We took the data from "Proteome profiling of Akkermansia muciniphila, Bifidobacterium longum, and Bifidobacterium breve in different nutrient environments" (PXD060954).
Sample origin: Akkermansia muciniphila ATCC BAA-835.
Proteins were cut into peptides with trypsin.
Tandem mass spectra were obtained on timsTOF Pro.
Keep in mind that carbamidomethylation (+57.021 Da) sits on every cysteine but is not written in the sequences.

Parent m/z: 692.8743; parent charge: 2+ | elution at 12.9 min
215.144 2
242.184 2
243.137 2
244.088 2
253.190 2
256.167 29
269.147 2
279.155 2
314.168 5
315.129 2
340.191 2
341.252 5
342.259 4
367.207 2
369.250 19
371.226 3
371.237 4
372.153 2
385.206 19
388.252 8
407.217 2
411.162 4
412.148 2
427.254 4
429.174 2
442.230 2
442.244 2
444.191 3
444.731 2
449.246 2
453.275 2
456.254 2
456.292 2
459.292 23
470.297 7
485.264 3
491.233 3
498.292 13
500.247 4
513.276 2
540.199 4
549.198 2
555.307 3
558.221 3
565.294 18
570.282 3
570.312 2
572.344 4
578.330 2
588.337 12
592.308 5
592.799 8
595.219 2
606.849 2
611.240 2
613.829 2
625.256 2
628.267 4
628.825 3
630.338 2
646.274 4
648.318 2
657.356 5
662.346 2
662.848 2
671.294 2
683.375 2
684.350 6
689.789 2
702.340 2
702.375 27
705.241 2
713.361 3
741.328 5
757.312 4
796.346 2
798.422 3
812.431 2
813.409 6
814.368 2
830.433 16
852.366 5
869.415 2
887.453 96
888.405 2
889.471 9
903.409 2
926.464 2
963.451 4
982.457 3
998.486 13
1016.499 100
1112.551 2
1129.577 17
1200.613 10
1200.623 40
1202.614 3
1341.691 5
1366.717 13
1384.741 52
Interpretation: AIAIEGQNEAQIK (99%)
Formula: C59H101N17O21
Monoisotopic mass: 1383.7358 Da
Cleavages seen: 10 of 12
Precursor neutral mass: 1383.734 Da
Order not shown by the fragments: Q11-K13
Annotation: y3 +QIK 388.252, y4 +A 459.292, y5 +E 588.337, y6 +N 702.375, y7 +Q 830.433, y8 +G 887.453, y9 +E 1016.499, y10 +I 1129.577, y10++ 565.294, y11 +A 1200.623, y12++ +I 657.356, b3 +AIA 256.167, b4 +I 369.250, b5 +E 498.292, b6 +G 555.307, b7 +Q 683.375, b9 +NE 926.464, y2-H2O 242.184, y3-NH3 371.226, y7-H2O 812.431, y7-NH3 813.409, y9-H2O 998.486, y9-NH3++ 500.247, y10-NH3 1112.551, y11-NH3++ 592.308, a4 341.252, a5 470.297, precursor-NH3++ 684.350, precursor 1384.741, AIE internal 314.168, EGQ internal 315.129, QNE internal 372.153, IAIE internal 427.254, EGQN internal 429.174, EAQI internal 442.230